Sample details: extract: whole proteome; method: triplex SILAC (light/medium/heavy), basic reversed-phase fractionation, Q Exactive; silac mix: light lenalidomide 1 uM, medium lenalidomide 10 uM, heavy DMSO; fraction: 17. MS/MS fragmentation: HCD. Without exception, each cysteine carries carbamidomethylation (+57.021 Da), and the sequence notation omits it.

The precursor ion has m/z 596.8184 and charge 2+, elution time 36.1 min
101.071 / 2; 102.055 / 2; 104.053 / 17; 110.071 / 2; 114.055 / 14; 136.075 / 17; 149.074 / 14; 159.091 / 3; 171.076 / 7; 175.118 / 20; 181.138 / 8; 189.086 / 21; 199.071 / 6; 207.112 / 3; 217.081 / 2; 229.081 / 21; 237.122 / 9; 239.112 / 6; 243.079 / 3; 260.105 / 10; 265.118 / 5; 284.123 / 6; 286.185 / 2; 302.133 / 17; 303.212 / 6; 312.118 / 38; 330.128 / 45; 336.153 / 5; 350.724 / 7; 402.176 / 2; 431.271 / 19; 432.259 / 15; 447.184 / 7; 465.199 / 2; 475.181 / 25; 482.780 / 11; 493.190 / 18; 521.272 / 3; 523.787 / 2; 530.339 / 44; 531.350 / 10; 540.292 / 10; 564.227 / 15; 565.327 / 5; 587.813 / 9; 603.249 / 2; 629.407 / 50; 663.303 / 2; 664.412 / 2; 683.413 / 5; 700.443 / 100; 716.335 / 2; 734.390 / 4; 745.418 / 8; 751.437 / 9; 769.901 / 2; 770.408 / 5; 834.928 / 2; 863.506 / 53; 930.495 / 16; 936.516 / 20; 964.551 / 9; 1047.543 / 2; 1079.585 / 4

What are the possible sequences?
[Acetyl]-ADTYAVVQKR
Est. probability: 99%
Close rivals: none found

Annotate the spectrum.
m/z 175.118: y1
m/z 303.212: y2
m/z 431.271: y3
m/z 530.339: y4
m/z 629.407: y5
m/z 700.443: y6
m/z 350.724: y6++
m/z 863.506: y7
m/z 432.259: y7++
m/z 964.551: y8
m/z 482.780: y8++
m/z 1079.585: y9
m/z 540.292: y9++
m/z 114.055: b1
m/z 229.081: b2
m/z 330.128: b3
m/z 493.190: b4
m/z 564.227: b5
m/z 663.303: b6
m/z 286.185: y2-NH3
m/z 683.413: y6-NH3
m/z 312.118: b3-H2O
m/z 475.181: b4-H2O
m/z 302.133: a3
m/z 465.199: a4
m/z 587.813: prec-H2O++
m/z 189.086: int(DT-CO)
m/z 199.071: int(DT-H2O)
m/z 217.081: int(DT)
m/z 237.122: int(TY-CO)
m/z 265.118: int(TY)
m/z 336.153: int(TYA)
m/z 101.071: immonium Q
m/z 136.075: immonium Y

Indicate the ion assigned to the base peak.
m/z 700.443 = y6; the last 6 residues (AVVQKR), charge 1+.

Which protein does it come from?
Tyrosine-protein phosphatase non-receptor type 18 (PTPN18, Q99952), residues 351 to 360.

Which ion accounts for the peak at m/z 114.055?
The ion observed at m/z 114.055 is b1. It represents the first residue (A), charge 1+.